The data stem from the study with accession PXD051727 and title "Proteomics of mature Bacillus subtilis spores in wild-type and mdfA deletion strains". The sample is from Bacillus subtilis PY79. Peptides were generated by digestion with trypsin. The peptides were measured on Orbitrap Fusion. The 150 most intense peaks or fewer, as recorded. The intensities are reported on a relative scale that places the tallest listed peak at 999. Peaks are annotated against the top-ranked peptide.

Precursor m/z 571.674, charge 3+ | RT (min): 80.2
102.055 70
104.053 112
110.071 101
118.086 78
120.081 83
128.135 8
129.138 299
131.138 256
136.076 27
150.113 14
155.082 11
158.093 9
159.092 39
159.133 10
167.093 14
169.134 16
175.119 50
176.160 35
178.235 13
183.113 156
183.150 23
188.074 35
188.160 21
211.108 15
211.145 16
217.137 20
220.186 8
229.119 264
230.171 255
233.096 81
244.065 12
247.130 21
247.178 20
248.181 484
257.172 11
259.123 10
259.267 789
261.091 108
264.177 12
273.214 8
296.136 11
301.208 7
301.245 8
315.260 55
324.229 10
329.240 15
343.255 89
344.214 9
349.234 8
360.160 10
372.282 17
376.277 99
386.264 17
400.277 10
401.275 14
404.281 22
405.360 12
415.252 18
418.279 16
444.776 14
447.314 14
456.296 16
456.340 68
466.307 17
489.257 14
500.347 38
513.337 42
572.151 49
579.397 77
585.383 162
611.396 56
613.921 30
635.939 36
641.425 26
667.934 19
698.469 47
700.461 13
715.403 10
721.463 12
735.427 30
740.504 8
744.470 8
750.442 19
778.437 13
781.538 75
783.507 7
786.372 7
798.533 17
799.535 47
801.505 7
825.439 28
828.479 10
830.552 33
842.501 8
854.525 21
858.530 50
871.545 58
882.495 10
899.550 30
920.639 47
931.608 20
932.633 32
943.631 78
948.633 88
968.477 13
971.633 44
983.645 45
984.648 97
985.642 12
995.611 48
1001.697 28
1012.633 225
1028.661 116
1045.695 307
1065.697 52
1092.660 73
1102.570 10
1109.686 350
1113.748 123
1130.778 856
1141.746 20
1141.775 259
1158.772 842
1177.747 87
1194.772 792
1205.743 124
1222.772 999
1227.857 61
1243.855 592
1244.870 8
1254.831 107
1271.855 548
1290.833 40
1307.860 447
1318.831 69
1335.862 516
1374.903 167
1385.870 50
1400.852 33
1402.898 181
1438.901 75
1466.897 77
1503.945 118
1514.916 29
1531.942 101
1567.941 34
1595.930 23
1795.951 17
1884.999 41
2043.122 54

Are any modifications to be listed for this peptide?
Yes. Reportable: a TMT 6/10/11-plex tag on the N-terminus and oxidation on M4.

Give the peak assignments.
- 102.055: immonium E
- 104.053: immonium M
- 118.086: y1
- 128.135: reporter
- 129.138: reporter
- 131.138: reporter
- 229.119: y2-H2O
- 230.171: intact tag
- 247.130: y2
- 324.229: internal ILP
- 360.160: y3-H2O
- 899.550: b5
- 948.633: b6-CH4SO
- 995.611: b6-NH3
- 1012.633: b6
- 1092.660: b7-NH3
- 1109.686: b7
- 1158.772: b8-CH4SO
- 1194.772: a8
- 1205.743: b8-NH3
- 1222.772: b8
- 1271.855: b9-CH4SO
- 1307.860: a9
- 1318.831: b9-NH3
- 1335.862: b9
- 1402.898: b10-CH4SO
- 1438.901: a10
- 1466.897: b10
- 1531.942: b11-CH4SO
- 1567.941: a11
- 1595.930: b11

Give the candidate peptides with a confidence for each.
[+229.1629]-RRPM[+15.9949]ILPIIMEV - 99%